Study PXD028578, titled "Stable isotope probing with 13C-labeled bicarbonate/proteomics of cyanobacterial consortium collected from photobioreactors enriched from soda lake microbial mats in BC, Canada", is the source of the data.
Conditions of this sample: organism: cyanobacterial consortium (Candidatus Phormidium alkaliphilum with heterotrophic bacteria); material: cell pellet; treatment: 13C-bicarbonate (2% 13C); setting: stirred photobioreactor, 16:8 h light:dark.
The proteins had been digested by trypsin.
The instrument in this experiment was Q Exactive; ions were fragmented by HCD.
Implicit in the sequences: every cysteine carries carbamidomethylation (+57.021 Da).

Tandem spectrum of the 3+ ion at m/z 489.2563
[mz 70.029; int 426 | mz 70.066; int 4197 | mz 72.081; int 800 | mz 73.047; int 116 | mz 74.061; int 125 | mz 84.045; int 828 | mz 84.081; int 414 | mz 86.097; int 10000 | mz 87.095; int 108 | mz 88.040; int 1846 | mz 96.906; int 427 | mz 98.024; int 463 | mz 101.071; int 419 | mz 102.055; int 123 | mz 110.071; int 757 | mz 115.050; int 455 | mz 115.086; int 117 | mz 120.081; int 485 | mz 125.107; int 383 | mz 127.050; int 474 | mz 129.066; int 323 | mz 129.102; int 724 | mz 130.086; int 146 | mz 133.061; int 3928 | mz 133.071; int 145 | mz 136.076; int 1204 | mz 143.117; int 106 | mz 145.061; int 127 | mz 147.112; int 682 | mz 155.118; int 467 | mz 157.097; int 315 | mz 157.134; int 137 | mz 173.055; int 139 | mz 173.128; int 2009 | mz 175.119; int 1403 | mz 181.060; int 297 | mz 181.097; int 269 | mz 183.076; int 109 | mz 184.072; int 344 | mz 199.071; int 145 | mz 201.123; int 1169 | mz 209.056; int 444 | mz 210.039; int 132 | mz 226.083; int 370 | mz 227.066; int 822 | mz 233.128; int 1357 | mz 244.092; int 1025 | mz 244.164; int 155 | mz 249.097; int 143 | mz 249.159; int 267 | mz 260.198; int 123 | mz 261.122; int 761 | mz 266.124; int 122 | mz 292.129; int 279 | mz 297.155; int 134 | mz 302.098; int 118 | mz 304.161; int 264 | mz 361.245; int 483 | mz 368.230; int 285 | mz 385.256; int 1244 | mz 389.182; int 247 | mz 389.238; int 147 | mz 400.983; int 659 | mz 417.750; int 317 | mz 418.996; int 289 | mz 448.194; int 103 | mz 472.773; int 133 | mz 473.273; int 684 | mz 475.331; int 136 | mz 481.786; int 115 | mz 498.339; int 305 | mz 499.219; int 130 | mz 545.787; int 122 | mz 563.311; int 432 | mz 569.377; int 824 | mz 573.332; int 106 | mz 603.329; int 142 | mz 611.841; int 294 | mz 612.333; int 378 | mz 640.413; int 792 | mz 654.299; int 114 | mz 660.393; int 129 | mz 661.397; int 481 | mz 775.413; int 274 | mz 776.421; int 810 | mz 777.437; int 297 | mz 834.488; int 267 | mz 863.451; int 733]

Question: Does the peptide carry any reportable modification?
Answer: Nope.

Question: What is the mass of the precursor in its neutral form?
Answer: The value is 1464.747 Da, the product of (m/z − 1.00728) and 3.

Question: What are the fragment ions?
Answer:
m/z 175.119: y1
m/z 385.256: y3
m/z 498.339: y4
m/z 569.377: y5
m/z 640.413: y6
m/z 389.238: y7++
m/z 834.488: y8
m/z 417.750: y8++
m/z 563.311: y10++
m/z 611.841: y11++
m/z 244.092: b2
m/z 368.230: y3-NH3
m/z 603.329: y11-NH3++
m/z 226.083: b2-H2O
m/z 227.066: b2-NH3
m/z 88.040: a1
m/z 233.128: internal PY-CO
m/z 261.122: internal PY
m/z 266.124: internal GHA
m/z 292.129: internal YQ
m/z 389.182: internal QPY
m/z 654.299: internal PYQGHA
m/z 70.066: P immonium
m/z 84.045: Q-NH3 immonium
m/z 86.097: L/I immonium
m/z 101.071: Q immonium
m/z 110.071: H immonium
m/z 136.076: Y immonium

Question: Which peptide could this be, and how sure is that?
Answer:
* DQPYQGHAALPLR | very strong, 99%

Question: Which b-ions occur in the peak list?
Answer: b2.

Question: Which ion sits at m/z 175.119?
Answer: m/z 175.119 is assigned as y1, that is, the last residue (R), charge 1+.

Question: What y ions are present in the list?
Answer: y1, y3, y4, y5, y6, y7, y8, y10 and y11.

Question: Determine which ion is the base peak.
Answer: At m/z 86.097 the ion is L/I immonium, which denotes the immonium ion of leucine or isoleucine.